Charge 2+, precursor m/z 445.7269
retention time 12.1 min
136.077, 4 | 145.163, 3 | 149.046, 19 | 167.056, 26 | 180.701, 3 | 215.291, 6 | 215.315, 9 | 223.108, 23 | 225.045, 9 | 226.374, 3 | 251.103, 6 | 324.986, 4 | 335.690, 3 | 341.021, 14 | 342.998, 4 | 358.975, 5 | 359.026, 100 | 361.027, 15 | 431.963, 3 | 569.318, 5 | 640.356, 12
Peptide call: SYAASVHR
Probability correct: 90%
Alternative assignments: none in contention
PTMs: none
Chemical formula: C38H59N13O12
Precursor error: -1.5 ppm
Cleavages seen: 2 of 7
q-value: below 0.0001
Neutral mass: 889.439 Da
Explained peaks: y5 (569.318), y6 (640.356), b2 (251.103), a2 (223.108), imm. Y (136.077)

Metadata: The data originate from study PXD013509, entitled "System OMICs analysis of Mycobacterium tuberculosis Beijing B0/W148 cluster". Sample organism: Mycobacterium tuberculosis. Experimental condition: material: cells; medium: Middlebrook 7H9 with OADC; extract: whole-cell lysate, in-gel trypsin digest. The protease here was trypsin. Spectrometer: Q Exactive.